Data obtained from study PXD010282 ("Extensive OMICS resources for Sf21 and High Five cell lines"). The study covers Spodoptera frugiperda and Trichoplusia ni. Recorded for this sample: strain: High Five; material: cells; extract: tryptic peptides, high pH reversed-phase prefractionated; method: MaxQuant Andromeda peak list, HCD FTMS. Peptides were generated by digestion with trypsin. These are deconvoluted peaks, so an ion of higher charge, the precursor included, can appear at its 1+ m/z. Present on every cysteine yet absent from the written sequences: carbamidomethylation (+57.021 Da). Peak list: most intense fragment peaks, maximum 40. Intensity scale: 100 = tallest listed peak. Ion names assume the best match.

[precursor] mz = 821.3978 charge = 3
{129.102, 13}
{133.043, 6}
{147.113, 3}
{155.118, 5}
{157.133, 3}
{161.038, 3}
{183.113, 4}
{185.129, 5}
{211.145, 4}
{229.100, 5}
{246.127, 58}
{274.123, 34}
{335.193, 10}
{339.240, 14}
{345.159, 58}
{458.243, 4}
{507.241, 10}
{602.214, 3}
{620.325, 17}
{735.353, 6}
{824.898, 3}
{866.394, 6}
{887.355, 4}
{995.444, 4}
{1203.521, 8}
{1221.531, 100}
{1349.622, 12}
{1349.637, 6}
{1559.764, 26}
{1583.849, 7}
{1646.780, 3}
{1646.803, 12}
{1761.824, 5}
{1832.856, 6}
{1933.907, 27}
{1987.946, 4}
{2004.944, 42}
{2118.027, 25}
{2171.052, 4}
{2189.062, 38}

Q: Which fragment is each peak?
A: y1-H2O at 129.10 | a1 at 133.04 | y1 at 147.11 | internal LA-CO at 157.13 | internal LA at 185.13 | internal PL at 211.15 | a2 at 246.13 | b2 at 274.12 | y3 at 335.19 | internal PLK at 339.24 | b3 at 345.16 | b4 at 458.24 | y5 at 507.24 | internal PEEMD at 602.21 | y6 at 620.33 | y7 at 735.35 | y8 at 866.39 | y9 at 995.44 | y11-H2O at 1203.52 | y11 at 1221.53 | y12 at 1349.62 | y14 at 1559.76 | y15 at 1646.80 | y16 at 1761.82 | y17 at 1832.86 | y18 at 1933.91 | y19 at 2004.94 | y20 at 2118.03 | y21-H2O at 2171.05 | y21 at 2189.06

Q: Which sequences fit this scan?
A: {"CLALATADSPLKPEEMDLGDSTK": "99%"}

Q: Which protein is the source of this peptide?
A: Calcium-transporting ATPase (LOC118266866, A0A9R0D0Q2, Spodoptera frugiperda), residues 561 to 583 (other genes whose proteins hold it: 2).

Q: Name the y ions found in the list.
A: y1, y3, y5, y6, y7, y8, y9, y11, y12, y14, y15, y16, y17, y18, y19, y20 and y21.

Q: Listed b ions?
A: b2, b3 and b4.